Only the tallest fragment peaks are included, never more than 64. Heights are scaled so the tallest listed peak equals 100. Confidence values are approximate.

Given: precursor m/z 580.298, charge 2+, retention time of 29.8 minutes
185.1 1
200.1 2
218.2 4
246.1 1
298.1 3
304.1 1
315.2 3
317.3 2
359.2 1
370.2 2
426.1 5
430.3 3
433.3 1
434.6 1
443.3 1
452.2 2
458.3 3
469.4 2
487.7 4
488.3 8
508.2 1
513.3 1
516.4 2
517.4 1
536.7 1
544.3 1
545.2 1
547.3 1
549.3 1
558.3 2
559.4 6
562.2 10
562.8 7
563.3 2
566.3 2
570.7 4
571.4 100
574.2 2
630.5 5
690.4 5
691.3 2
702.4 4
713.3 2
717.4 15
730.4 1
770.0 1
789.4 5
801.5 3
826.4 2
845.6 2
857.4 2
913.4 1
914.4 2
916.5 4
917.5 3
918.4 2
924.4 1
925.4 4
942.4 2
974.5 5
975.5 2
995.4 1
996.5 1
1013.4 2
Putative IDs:
- QDAQSAELVAK, probability 99%
Modifications: none; Chemical formula: C48H82N14O19; Theoretical neutral mass: 1158.5881 Da; Explained intensity: 60%; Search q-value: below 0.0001; Protein: Uncharacterized protein (AB1Y20_017270, A0AB34JK02); Residues: 489-499; Order taken from the database: Q1-D2
Peak annotations: y2 at 218.2, b3-NH3 at 298.1, b3 at 315.2, y3 at 317.3, b4-NH3 at 426.1, y4 at 430.3, y5 at 559.4, parent-H2O²⁺ at 571.4, y6 at 630.5, a7 at 702.4, b7-NH3 at 713.3, y7 at 717.4, b8-NH3 at 826.4, y8 at 845.6, y9 at 916.5, b9-NH3 at 925.4, b10 at 1013.4

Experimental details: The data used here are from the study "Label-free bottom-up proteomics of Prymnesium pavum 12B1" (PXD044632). Organism: Prymnesium parvum. Sample details: strain: 12B1; material: lyophilized cell pellet; extract: tryptic peptides (urea/SDS lysate). Digest: trypsin. Instrument and fragmentation method: Orbitrap Fusion, CID. Fragment tolerance: 0.5 m/z.